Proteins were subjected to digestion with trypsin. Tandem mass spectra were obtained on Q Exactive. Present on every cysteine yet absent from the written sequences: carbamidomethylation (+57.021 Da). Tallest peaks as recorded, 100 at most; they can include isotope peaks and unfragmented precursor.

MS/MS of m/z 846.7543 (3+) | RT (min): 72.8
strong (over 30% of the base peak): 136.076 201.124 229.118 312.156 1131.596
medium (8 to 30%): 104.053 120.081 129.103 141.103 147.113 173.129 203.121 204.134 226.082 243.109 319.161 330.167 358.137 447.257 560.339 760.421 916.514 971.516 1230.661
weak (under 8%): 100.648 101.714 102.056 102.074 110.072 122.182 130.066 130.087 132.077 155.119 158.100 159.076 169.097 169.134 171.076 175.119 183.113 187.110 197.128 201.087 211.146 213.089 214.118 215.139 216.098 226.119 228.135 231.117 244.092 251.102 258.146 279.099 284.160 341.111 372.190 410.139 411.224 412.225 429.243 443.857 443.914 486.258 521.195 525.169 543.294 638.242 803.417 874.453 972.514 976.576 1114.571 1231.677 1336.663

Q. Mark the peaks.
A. 147.11 y(1) +K; 204.13 y(2) +G; 319.16 y(3) +D; 447.26 y(4) +K; 560.34 y(5) +L; 760.42 y(7) +AE; 916.51 y(9) +GV; 1131.60 y(11) +NT; 1230.66 y(12) +V; 229.12 b(2) +DL; 330.17 b(3) +T; 129.10 y(1)-H2O; 130.09 y(1)-NH3; 187.11 y(2)-NH3; 429.24 y(4)-H2O; 1114.57 y(11)-NH3; 312.16 b(3)-H2O; 411.22 b(4)-H2O; 201.12 a(2); 159.08 TG internal; 197.13 LT-H2O internal; 201.09 AE internal; 214.12 VN internal; 215.14 LT internal; 216.10 NT internal; 228.14 GVA internal; 243.11 NQ internal; 244.09 QD internal; 251.10 DY-CO internal; 258.15 TGV internal; 279.10 DY internal; 358.14 NQD internal; 372.19 VNTG internal; 410.14 DYM internal; 486.26 ELKD internal; 525.17 DYMD internal; 102.06 imm(E); 104.05 imm(M); 136.08 imm(Y); 412.23 b(4)-H2O M+1

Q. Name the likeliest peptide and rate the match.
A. DLTVNQDYMDLVNTGVAELKDGK (0.99)

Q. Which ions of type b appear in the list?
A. b2 and b3.

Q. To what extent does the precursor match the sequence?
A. Theoretical m/z 846.7513; mass error +3.6 ppm.

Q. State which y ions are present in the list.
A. y1, y2, y3, y4, y5, y7, y9, y11 and y12.